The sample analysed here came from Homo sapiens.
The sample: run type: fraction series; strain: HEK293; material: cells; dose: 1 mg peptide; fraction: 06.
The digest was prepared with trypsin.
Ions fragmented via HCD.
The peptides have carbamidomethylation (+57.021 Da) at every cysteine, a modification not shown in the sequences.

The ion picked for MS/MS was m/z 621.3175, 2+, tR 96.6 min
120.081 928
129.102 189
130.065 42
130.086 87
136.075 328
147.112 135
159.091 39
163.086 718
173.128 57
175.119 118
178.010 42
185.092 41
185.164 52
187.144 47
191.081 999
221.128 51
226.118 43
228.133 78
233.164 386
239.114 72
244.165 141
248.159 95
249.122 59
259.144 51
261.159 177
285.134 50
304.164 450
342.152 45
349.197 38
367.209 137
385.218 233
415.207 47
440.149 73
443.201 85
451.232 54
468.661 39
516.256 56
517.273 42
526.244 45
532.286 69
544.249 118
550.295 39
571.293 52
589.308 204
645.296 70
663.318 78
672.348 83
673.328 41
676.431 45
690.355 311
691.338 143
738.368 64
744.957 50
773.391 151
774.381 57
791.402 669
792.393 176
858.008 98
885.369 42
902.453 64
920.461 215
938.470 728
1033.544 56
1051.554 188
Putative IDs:
1) (+43.01)-FLFTTGFHTK (99%)
Modified residues: carbamylation on the N-terminus | Elemental formula: C60H84N14O15 | Calculated mass: 1240.6241 Da | Share of listed intensity explained: 76% | Observed mass: 1240.620 Da | Residues whose order the peaks leave open: none
Ion assignments: y1 at 147.112; y2 at 248.159; y3 at 385.218; y4 at 532.286; y5 at 589.308; y6 at 690.355; y7 at 791.402; y8 at 938.470; y9 at 1051.554; b1 at 191.081; b2 at 304.164; b3 at 451.232; y1-18 at 129.102; y1-17 at 130.086; y3-18 at 367.209; y5-18 at 571.293; y6-18 at 672.348; y6-17 at 673.328; y7-18 at 773.391; y7-17 at 774.381; y8-18 at 920.461; y9-18 at 1033.544; y9-18^2 at 517.273; a1 at 163.086; internal FT-28 at 221.128; internal LF-28 at 233.164; internal HT at 239.114; internal FT at 249.122; internal LF at 261.159; internal FH at 285.134; internal TGFH at 443.201; immonium F at 120.081